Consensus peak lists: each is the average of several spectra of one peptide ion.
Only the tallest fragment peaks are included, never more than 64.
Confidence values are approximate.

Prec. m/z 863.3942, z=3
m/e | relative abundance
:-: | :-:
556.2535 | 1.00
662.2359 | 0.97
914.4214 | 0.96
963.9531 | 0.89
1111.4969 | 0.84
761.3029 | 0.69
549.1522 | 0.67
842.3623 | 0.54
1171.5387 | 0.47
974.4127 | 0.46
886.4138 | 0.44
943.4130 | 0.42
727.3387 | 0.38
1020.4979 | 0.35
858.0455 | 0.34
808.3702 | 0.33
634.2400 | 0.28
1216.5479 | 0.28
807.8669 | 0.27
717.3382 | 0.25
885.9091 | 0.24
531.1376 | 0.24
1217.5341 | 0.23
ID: C(cam)SGDEIVGGVLEFNPATN(deam)GQHTER - fairly high, 90%
Monoisotopic mass: 2587.1609 Da
Cleavages seen: 9 of 23
Order taken from the database: C1-E5, G9-V10, L11-N14, P15-A16, G19-R24
Annotation: b5-H2O at 531.14, b5 at 549.15, y10^2+ at 556.25, a6 at 634.24, b6 at 662.24, y6 at 727.34, b7 at 761.30, y14^2+ at 807.87, y14^2+ 13C at 808.37, y7 at 842.36, y16^2+ at 885.91, y16^2+ 13C at 886.41, y17^2+ at 914.42, y8 at 943.41, y18^2+ at 963.95, b10 at 974.41, y19^2+ at 1020.50, y10 at 1111.50

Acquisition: The sample analysed here came from Zea mays. For these spectra the fragmentation method was CID.